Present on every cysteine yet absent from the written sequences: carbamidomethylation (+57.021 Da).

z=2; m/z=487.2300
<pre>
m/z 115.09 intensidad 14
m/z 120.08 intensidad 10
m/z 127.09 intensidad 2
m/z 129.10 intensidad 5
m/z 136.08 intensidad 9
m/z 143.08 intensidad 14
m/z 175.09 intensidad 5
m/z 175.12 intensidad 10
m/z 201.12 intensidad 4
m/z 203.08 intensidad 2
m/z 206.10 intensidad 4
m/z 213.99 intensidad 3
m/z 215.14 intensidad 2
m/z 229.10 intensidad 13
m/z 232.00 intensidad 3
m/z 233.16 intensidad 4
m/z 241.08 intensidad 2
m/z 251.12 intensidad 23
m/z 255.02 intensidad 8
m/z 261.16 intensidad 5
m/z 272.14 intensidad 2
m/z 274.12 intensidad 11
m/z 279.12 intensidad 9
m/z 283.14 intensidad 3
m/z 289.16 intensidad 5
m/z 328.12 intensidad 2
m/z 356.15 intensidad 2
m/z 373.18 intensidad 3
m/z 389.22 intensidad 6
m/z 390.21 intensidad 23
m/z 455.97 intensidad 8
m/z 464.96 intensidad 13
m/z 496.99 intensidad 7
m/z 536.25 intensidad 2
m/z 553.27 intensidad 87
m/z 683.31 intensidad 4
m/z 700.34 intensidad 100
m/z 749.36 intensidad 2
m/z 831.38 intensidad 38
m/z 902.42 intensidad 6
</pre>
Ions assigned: 175.12 y1, 289.16 y2, 390.21 y3, 553.27 y4, 700.34 y5, 831.38 y6, 902.42 y7, 143.08 b2, 274.12 b3, 272.14 y2-NH3, 373.18 y3-NH3, 536.25 y4-NH3, 683.31 y5-NH3, 115.09 a2, 175.09 int(AM-CO), 203.08 int(AM), 251.12 int(MF-CO), 279.12 int(MF), 120.08 imm F, 136.08 imm Y
Interpretation: AAMFYTNR
Match probability: 0.99
Theoretical neutral mass: 972.4487 Da; Error: -3.4 ppm; Matched intensity: 79%; Bonds covered: 7 of 7; Source protein: Adenylyl cyclase-associated protein 1 (CAP1, Q01518); Position in protein: 160-167; Protein's organism: Homo sapiens; Neutral mass: 972.445 Da

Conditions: This sample is of Homo sapiens origin. Peptide fragmentation: HCD.